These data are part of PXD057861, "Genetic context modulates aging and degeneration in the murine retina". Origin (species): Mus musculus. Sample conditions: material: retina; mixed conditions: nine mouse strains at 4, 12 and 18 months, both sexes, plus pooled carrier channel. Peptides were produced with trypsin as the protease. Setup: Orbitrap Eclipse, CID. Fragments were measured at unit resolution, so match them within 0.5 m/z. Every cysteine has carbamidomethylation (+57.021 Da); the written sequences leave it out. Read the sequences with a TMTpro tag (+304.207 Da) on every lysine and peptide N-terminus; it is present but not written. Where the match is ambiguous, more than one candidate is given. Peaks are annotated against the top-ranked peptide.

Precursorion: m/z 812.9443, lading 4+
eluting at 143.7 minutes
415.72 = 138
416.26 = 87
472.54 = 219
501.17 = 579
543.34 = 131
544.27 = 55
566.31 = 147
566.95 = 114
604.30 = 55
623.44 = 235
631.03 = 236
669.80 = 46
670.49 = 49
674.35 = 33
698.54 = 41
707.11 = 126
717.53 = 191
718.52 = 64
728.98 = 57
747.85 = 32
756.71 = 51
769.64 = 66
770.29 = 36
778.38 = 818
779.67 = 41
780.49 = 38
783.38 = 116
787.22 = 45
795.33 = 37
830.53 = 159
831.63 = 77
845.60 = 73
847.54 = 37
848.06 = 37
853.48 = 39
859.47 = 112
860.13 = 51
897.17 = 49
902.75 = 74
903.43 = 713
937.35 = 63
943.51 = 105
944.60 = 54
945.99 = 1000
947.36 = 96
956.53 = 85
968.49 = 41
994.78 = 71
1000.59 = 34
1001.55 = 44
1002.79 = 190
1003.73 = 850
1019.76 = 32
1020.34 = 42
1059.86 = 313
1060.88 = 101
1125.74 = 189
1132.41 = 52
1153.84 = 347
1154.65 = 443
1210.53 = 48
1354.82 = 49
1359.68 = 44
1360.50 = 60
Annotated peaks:
472.54  b6 2+
501.17  b7 2+
543.34  y5
544.27  y5 iso1
566.95  y10 2+
604.30  b3
631.03  y14 3+
674.35  y6
707.11  y16 3+
717.53  b4
718.52  b4 iso1
778.38  b12 2+
830.53  b5
831.63  b5 iso1
847.54  y12 2+
897.17  y13 2+
943.51  b6
944.60  b6 iso1
945.99  y14 2+
1002.79  y15 2+
1059.86  y16 2+
1132.41  y10
1153.84  y18 2+
1359.68  b10
First choice: DLAILLGMLDPVEKDDNNMPVTAR
Confidence: 0.99
Formula: C129[13C]14H240N32[15N]4O44S2
Share of listed intensity explained: 52%
Source protein: Peroxiredoxin-6 (Prdx6, O08709)
Protein positions: 109-132
Protein's organism: Mus musculus